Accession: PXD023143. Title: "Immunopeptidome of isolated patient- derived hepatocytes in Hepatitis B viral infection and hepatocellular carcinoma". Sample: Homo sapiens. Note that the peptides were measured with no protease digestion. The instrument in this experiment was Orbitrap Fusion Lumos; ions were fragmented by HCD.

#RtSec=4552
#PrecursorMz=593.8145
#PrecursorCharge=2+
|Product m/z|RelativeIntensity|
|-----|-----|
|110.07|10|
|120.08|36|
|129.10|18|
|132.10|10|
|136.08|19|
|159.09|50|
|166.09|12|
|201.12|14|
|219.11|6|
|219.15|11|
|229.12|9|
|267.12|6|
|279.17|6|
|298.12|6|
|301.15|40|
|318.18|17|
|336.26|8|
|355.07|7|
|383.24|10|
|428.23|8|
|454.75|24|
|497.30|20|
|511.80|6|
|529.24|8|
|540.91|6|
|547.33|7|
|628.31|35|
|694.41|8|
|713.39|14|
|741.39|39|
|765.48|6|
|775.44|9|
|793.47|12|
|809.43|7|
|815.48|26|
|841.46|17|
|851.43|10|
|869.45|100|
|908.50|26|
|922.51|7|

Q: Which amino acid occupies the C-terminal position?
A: Leucine or isoleucine, written L/I.

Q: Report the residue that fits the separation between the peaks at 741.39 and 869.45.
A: The residue matching the gap of 128.06 is glutamine (Q), residue mass 128.06.

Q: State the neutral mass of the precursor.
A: Applying (m/z − 1.00728) × 2 yields 1185.614 Da.

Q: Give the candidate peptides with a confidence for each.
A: QRDEVIQWL
Conf.: highly likely, 85%
Also possible: GGDRELLQWL (less likely, 10%)

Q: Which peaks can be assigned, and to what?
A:
mz,ion
132.10,y1
159.09,Imm-W
318.18,y2
428.23,y3-H2O
529.24,b4
628.31,b5
713.39,a6
741.39,b6
841.46,a7
851.43,b7-H2O
869.45,b7